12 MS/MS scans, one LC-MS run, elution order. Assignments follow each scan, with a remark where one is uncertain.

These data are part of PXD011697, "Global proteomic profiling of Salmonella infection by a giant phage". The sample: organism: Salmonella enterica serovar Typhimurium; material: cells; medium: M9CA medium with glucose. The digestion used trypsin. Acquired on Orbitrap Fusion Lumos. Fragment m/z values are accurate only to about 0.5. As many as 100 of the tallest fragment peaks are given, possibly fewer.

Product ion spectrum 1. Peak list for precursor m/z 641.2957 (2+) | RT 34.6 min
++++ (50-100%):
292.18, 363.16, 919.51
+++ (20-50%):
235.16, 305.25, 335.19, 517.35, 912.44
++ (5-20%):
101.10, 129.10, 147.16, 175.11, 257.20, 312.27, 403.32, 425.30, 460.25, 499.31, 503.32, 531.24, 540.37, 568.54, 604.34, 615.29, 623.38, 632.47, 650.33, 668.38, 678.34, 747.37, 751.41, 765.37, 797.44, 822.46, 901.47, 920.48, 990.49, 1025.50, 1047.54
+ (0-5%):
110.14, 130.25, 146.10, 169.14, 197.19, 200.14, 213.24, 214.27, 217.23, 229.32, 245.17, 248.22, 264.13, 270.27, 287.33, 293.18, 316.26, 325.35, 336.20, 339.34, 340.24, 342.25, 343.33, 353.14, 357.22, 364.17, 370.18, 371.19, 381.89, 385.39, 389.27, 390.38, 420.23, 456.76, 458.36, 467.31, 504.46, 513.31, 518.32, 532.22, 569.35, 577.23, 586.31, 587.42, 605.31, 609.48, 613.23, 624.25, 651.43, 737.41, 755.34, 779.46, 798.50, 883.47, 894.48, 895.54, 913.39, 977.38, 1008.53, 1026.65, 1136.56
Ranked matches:
1. HN(-nh3)GAPAFSPDGTK: likely
Assigned peaks: y1-18 (129.10) | y1 (147.16) | b2 (235.16) | y2 (248.22) | b6-18^2 (257.20) | a3 (264.13) | b3 (292.18) | y3 (305.25) | a4 (335.19) | b4 (363.16) | b4 13C (364.17) | y4 (420.23) | b5 (460.25) | y5-18 (499.31) | a6 (503.32) | b6-18 (513.31) | y5 (517.35) | y5 13C (518.32) | b6 (531.24) | b6 13C (532.22) | b12^2 (568.54) | y6-18 (586.31) | y6 (604.34) | y6 13C (605.31) | parent-18^2 (632.47) | a7 (650.33) | b7 (678.34) | b8-18 (747.37) | y7 (751.41) | b8 (765.37) | y8 (822.46) | y9-18 (901.47) | y9 (919.51) | y9 13C (920.48) | b10 (977.38) | y10 (990.49) | y11 (1047.54)

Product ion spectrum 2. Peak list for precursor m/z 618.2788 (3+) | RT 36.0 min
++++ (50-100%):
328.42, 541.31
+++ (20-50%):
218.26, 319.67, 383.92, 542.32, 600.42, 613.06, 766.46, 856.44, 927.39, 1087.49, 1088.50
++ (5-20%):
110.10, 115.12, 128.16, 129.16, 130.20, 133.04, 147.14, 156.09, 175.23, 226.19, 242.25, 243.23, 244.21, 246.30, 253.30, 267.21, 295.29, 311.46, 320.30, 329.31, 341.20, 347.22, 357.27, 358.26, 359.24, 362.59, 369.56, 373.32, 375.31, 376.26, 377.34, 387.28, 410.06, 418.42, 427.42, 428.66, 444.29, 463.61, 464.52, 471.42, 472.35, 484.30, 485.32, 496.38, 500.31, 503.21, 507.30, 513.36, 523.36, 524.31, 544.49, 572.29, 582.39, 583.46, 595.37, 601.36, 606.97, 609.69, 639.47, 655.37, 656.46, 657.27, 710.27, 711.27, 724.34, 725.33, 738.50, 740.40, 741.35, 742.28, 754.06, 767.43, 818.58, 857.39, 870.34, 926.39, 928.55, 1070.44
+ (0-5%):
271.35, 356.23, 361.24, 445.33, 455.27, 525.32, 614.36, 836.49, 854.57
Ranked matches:
1. (ac)-LRDNPQC(cam)ADQEHEAK: very likely
Residues the ladder does not order: R2-N4, Q10-E11
Assigned peaks: imm(H) (110.10) | a1 (128.16) | y1-18 (129.16) | y1 (147.14) | b1 (156.09) | y2 (218.26) | b2-17 (295.29) | b5^2 (319.67) | y3 (347.22) | b6^2 (383.92) | y7^2 (428.66) | y4 (484.30) | y4 13C (485.32) | a4 (513.36) | b4-18 (523.36) | b4-17 (524.31) | b4-17 13C (525.32) | b4 (541.31) | b4 13C (542.32) | y9^2 (544.49) | y5-18 (595.37) | y6-17 (724.34) | y6-17 13C (725.33) | y6 (741.35) | b12^2 (754.06) | b6 (766.46) | b6 13C (767.43) | b13^2 (818.58) | y7 (856.44) | y7 13C (857.39) | b7 (926.39) | y8 (927.39) | y8 13C (928.55) | y9-17 (1070.44) | y9 (1087.49)

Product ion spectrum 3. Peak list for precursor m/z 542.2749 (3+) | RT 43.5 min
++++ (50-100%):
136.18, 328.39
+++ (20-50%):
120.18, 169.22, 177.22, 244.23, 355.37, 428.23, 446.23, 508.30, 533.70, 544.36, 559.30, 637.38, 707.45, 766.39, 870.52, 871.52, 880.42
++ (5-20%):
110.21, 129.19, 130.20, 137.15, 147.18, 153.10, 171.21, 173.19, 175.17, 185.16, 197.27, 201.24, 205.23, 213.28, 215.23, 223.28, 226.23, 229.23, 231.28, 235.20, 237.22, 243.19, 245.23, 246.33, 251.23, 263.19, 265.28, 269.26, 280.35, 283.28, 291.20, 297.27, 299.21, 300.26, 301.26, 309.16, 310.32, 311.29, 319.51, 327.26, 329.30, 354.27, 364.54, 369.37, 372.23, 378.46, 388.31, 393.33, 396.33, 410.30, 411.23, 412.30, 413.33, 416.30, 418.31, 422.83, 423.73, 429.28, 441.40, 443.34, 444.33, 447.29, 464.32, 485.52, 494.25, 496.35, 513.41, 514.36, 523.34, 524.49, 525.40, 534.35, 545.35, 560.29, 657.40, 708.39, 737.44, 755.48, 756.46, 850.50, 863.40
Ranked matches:
1. (ac)-EHHIPVYYTAQPK: very likely
Residues the ladder does not order: E1-H2, P5-V6
Assigned peaks: imm(H) (110.21) | y1-18 (129.19) | imm(Y) (136.18) | y1 (147.18) | y2-18 (226.23) | y2 (244.23) | b4^2 (280.35) | b2-18 (291.20) | b2 (309.16) | y6^2 or y3-18 (354.27) | y3 (372.23) | b6^2 (378.46) | a3 (418.31) | b3-18 (428.23) | y4 (443.34) | y4 13C (444.33) | b3 (446.23) | b3 13C (447.29) | y5 (544.36) | y5 13C (545.35) | b4 (559.30) | b4 13C (560.29) | y6 (707.45) | y6 13C (708.39) | b6-18 (737.44) | b6 (755.48) | b6 13C (756.46) | y7 (870.52)

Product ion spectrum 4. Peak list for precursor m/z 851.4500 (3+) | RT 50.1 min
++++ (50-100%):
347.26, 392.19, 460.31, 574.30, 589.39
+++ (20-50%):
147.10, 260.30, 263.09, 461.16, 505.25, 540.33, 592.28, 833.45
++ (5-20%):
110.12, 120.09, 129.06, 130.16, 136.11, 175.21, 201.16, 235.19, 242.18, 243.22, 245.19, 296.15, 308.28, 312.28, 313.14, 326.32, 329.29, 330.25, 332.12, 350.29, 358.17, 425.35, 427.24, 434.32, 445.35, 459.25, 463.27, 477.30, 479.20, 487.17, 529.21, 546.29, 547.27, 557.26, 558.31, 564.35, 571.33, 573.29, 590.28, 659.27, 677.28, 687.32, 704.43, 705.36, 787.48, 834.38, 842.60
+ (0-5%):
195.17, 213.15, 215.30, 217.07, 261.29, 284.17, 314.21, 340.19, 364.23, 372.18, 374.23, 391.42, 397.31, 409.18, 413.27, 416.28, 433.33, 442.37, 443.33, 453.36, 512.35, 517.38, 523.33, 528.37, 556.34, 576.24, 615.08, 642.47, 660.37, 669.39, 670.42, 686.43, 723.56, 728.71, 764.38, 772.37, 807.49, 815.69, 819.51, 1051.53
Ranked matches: no peptide assigned

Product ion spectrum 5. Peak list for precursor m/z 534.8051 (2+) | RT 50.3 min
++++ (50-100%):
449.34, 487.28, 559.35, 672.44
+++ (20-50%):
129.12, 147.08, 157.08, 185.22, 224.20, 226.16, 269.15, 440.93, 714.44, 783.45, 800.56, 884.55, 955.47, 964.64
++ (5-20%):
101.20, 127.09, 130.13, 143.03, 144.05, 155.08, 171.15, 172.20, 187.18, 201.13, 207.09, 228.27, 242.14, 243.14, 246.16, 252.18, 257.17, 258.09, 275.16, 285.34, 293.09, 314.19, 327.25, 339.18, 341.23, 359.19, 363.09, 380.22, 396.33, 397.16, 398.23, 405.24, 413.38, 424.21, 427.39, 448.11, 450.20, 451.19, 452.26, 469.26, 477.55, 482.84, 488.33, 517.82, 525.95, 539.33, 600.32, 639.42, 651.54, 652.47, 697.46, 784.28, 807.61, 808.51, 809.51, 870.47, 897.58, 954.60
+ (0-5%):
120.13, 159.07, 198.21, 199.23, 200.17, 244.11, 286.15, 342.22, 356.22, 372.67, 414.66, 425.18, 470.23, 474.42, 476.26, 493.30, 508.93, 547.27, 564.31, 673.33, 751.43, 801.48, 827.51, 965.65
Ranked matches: unidentified

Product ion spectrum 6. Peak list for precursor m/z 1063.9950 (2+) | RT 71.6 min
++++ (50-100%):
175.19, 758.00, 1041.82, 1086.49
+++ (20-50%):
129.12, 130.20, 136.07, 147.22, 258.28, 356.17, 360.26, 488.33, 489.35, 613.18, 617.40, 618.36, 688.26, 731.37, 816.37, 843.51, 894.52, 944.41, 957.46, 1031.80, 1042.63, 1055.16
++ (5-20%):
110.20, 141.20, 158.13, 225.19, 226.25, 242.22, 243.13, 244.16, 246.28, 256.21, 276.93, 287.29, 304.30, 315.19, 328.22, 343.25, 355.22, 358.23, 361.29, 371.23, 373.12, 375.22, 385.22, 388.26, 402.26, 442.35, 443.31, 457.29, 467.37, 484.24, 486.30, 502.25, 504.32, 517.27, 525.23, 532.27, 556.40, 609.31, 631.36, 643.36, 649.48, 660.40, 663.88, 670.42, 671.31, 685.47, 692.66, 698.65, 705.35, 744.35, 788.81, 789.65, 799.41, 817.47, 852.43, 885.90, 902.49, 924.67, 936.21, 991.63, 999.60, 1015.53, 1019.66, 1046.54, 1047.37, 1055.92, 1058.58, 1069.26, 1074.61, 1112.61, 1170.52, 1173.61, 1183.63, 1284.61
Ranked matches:
1. QMLQ(-nh3)EMGREPTPEELAER: toss-up
2. Q(-nh3)MLQEMGREPTPEELAER: long shot
Assigned peaks, taking the likeliest candidate: y1-17 (158.13) | y1 (175.19) | b2-18 (242.22) | y2 (304.30) | b3-18 (355.22) | b3-17 (356.17) | y3-17 (358.23) | b3 (373.12) | y3 (375.22) | b4 (484.24) | y4 (488.33) | b5 (613.18) | y5 (617.40) | y11^2 (663.88) | b6 (744.35) | y13^2 (758.00) | y7 (843.51) | y8 (944.41) | b8 (957.46) | parent-18^2 (1055.16) | b9 (1086.49) | y10 (1170.52) | b10 (1183.63) | b11 (1284.61)

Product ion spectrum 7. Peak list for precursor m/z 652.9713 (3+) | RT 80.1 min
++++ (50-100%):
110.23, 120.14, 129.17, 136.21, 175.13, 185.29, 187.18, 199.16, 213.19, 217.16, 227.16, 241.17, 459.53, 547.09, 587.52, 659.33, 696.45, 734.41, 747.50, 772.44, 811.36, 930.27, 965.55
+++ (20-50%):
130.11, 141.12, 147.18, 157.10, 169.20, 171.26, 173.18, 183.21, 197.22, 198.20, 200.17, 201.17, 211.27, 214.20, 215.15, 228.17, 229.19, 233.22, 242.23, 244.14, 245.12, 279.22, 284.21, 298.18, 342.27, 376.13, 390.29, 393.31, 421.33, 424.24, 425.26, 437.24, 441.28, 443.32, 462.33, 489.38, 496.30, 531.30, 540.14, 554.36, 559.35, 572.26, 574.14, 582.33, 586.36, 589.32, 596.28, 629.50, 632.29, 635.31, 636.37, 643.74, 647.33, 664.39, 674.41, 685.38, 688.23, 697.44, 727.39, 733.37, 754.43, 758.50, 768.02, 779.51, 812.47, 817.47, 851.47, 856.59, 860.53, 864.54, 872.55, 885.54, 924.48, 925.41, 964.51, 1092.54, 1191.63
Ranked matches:
1. YDPLSAGC(cam)PALDFM(ox)QVR picked at isotope +1: near certain
Residues the ladder does not order: Y1-D2, S5-A6, G7-C8, P9-A10, F13-V16
Assigned peaks: imm(F) (120.14) | imm(Y) (136.21) | y1 (175.13) | b2 (279.22) | b3 (376.13) | b4 or y8-18^2 (489.38) | y9^2 (547.09) | b6 (647.33) | y5 (696.45) | y13^2 (734.41) | y6 (811.36) | y6 13C (812.47) | b8 (864.54) | y7 (924.48) | y9 (1092.54)

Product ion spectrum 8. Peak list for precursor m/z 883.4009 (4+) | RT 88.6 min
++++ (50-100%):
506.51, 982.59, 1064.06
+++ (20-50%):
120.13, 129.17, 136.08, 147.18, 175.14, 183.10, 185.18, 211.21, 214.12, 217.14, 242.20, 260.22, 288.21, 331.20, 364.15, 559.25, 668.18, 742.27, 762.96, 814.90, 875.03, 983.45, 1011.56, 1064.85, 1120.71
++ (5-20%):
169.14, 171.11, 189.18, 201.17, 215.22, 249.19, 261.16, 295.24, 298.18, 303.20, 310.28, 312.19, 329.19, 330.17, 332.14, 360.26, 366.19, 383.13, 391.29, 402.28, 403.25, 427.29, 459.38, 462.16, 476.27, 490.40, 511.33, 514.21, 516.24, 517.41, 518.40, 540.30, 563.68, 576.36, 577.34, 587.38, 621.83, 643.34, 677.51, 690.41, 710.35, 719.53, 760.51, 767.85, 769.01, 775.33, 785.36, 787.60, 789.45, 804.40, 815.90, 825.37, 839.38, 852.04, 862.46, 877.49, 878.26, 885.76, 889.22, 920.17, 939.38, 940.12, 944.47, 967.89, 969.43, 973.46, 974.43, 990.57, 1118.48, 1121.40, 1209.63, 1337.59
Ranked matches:
1. SEFM(ox)TM(diox)TSGTGLLYSTFSHYDDIRPGEVGQR: very likely
Residues the ladder does not order: S1-E2, M4-M6, T7-T10, G11-L12, L13-Y14, S15-F17, S18-D22, I23-R24, P25-E27
Assigned peaks: imm(F) (120.13) | imm(Y) (136.08) | y1 (175.14) | a2 (189.18) | b2 (217.14) | y2 (303.20) | y3 (360.26) | b3 (364.15) | y4 (459.38) | y9^2 (506.51) | y7 (742.27) | b6 (775.33) | y14^2 (814.90) | y17^2 (982.59) | y9 (1011.56) | b19^2 or y18^2 (1064.06) | y19^2 (1120.71) | b10 (1121.40)

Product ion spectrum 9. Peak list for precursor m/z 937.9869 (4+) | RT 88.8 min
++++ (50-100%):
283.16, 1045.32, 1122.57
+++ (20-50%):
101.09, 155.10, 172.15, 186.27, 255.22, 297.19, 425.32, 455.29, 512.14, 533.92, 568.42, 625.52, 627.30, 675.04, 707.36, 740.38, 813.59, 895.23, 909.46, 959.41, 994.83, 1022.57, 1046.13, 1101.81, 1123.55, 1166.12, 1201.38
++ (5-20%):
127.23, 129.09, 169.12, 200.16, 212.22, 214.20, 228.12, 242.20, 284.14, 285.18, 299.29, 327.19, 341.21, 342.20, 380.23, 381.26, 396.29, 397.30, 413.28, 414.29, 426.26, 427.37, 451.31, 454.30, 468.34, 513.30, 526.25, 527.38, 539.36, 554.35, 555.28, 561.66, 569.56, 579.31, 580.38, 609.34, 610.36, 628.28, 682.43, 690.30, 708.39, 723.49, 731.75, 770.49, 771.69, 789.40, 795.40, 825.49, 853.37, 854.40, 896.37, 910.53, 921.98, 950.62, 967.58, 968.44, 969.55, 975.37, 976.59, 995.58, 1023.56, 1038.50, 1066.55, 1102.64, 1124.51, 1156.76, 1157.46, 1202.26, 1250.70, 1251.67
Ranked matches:
1. (+26)-AGQPAQQSDLINVAQLTAQYYVLKPEAGNAEHAVK: very likely
Residues the ladder does not order: A1-G2, S8-D9, I11-V13, A14-Q15, A18-Y20, Y21-V22, P25-A27, G28-E31, H32-K35
Assigned peaks: a2 (127.23) | y1-18 (129.09) | b2 (155.10) | b3 (283.16) | b4 (380.23) | b5 (451.31) | y4 (454.30) | b6 (579.31) | b6 13C (580.38) | y13^2 (682.43) | b7-17 (690.30) | b7 (707.36) | b7 13C (708.39) | y15^2 (813.59) | y8 (825.49) | b9 (909.46) | b9 13C (910.53) | y18^2 (994.83) | b10 (1022.57) | b10 13C (1023.56) | y19^2 (1045.32) | y20^2 (1101.81) | y11 (1122.57) | y11 13C (1123.55) | y22^2 (1201.38) | y12 (1250.70) | y12 13C (1251.67)

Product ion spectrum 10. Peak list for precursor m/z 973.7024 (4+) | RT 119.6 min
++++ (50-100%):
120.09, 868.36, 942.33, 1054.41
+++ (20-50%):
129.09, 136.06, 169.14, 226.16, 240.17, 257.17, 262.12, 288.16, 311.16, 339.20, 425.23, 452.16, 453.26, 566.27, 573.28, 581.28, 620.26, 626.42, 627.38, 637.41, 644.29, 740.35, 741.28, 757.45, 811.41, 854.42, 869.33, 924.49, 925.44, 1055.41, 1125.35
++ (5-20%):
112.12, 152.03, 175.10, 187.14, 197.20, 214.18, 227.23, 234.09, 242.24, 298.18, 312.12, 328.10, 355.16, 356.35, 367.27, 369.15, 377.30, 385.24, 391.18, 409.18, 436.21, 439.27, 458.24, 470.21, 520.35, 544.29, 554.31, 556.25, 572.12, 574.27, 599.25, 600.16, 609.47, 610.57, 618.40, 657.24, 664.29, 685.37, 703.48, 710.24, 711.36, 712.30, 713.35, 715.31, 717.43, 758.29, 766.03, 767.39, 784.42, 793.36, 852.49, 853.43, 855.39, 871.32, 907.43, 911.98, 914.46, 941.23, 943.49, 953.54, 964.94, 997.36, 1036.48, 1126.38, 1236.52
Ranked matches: unknown

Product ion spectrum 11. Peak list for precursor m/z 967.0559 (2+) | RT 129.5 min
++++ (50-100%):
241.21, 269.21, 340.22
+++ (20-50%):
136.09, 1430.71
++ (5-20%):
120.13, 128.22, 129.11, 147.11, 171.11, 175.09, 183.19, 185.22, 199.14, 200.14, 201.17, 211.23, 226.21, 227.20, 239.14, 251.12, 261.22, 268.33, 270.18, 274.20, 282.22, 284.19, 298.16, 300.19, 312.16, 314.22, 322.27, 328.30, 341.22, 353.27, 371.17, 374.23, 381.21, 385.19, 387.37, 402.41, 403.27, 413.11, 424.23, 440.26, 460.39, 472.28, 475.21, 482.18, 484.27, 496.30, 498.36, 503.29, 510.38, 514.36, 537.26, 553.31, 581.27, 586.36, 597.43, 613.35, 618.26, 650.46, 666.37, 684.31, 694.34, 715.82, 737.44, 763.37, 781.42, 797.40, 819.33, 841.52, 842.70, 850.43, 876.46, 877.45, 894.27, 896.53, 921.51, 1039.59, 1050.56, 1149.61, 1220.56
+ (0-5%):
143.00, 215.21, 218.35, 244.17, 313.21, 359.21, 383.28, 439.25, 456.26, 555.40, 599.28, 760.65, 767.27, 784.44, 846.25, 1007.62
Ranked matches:
1. (ac)-LIAYPIAVEALSLIYNK: likely
Assigned peaks: a1 (128.22) | imm(Y) (136.09) | y1 (147.11) | a2 (241.21) | y2-17 (244.17) | b2-18 (251.12) | y2 (261.22) | b2 (269.21) | a3 (312.16) | b3-18 (322.27) | b3 (340.22) | y3 (424.23) | a4 (475.21) | b4 (503.29) | y4 (537.26) | y5 (650.46) | y13^2 (715.82) | y6 (737.44) | b7 (784.44) | y14^2 (797.40) | y7 (850.43) | y8 (921.51) | y9 (1050.56) | y10 (1149.61) | y11 (1220.56) | y13 (1430.71)

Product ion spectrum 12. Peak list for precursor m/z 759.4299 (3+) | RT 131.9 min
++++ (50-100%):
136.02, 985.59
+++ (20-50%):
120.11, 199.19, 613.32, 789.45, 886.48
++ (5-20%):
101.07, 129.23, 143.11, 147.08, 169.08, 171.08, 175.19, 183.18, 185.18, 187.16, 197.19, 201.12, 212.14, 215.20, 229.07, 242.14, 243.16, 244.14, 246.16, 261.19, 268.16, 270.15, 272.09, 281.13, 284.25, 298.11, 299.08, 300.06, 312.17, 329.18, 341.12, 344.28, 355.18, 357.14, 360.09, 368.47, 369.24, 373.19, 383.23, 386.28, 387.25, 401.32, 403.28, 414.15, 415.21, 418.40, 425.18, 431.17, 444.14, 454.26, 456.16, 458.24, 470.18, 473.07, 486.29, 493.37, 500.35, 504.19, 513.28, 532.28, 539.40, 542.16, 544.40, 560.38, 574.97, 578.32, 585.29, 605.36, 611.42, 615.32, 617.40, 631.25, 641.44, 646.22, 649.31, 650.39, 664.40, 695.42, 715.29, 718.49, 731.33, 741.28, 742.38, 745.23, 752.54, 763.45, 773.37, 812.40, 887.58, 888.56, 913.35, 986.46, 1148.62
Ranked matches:
1. VALM(ox)MPNLLQYPVALFGILR picked at isotope +1: likely
2. VALMM(ox)PNLLQYPVALFGILR picked at isotope +1: long shot
Assigned peaks, taking the likeliest candidate: imm(F) (120.11) | imm(Y) (136.02) | a2 (143.11) | b2 (171.08) | y1 (175.19) | y2-18 (270.15) | b3 (284.25) | y3-18 (383.23) | y3 (401.32) | b4 (431.17) | y4 (458.24) | y10^2 (574.97) | y5 (605.36) | y12^2 (695.42) | y6 (718.49) | b7 (773.37) | y7 (789.45) | b8 (886.48) | b8 13C (887.58) | y8 (888.56) | y9 (985.59) | y9 13C (986.46) | y10 (1148.62)